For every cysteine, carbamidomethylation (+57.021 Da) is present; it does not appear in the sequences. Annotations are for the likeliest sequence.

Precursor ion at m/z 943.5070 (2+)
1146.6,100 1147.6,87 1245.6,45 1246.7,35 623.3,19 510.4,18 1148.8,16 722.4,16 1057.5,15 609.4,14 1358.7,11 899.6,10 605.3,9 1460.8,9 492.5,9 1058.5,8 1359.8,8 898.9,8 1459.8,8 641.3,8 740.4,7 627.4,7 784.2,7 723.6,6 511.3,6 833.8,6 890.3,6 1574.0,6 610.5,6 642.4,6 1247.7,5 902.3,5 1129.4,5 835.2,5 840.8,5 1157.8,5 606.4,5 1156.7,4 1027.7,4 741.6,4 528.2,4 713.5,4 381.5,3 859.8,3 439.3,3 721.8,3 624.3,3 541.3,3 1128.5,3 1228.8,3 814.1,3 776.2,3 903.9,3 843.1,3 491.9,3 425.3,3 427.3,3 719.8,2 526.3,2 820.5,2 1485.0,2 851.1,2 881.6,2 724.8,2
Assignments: 427.3 -> b4; 528.2 -> b5; 541.3 -> y5; 623.3 -> b6-H2O; 641.3 -> b6; 722.4 -> b7-H2O; 740.4 -> b7; 741.6 -> b7 13C; 902.3 -> y8; 1128.5 -> y10-H2O; 1129.4 -> y10-NH3; 1146.6 -> y10; 1147.6 -> y10 13C; 1245.6 -> y11; 1246.7 -> y11 13C; 1358.7 -> y12; 1359.8 -> y12 13C; 1459.8 -> y13
Hits:
* ELALTIVPFFLTHNAEA (prob. 0.99)
Mods: none; Calculated monoisotopic mass: 1884.9985 Da; Mass error: +0.5 ppm; Explained intensity: 59%; Backbone bonds with an ion: 6 of 16; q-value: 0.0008; Peptide ends: one end was not made by the enzyme; Stretches of unproven order: E1-L4, P8-F9, F10-T12, H13-A17

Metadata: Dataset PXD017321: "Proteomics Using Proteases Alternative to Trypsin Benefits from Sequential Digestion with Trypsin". Sample origin: Schizosaccharomyces pombe OY26. Sample details: strain: oy26; material: whole cell lysate; extract: in-gel digest with AspN. Protease used: Asp-N. Note that the data were acquired on LTQ Orbitrap Elite with CID fragmentation. Fragment tolerance: 0.5 m/z.